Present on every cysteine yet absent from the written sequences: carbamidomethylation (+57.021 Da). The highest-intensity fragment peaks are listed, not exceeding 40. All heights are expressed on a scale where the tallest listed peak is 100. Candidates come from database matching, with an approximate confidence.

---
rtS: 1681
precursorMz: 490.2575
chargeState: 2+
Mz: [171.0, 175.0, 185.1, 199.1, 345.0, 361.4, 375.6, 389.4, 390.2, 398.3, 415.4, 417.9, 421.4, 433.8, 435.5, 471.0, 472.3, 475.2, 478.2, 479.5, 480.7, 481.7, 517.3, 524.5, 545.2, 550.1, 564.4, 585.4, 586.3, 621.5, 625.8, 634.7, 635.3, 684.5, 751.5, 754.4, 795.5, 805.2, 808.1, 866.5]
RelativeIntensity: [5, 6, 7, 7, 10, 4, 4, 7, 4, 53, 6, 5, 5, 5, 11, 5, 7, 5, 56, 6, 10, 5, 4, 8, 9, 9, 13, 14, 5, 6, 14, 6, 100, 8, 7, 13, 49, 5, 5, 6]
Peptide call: LACAEFIR
Probability correct: 99%
Modifications: only the fixed ones
Elemental formula: C43H70N12O12S
Calculated monoisotopic mass: 978.4957 Da
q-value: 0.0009
Neutral mass: 978.500 Da
Ion assignments:
| m/z | ion |
|---|---|
| 175.0 | y1 |
| 435.5 | y3 |
| 564.4 | y4 |
| 635.3 | y5 |
| 795.5 | y6 |
| 866.5 | y7 |
| 433.8 | y7^2+ |
| 185.1 | b2 |
| 345.0 | b3 |
| 545.2 | b5 |
| 517.3 | a5 |
| 398.3 | y6^2+ or b4-18 |

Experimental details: Conditions of this sample: organism: Thraustochytrium sp; strain: ATCC 26185; material: cells; treatment: NaCl 0 g/L. Digestion of the proteins employed trypsin. The data were collected using CID fragmentation. MS2 resolution: low (0.5 m/z tolerance).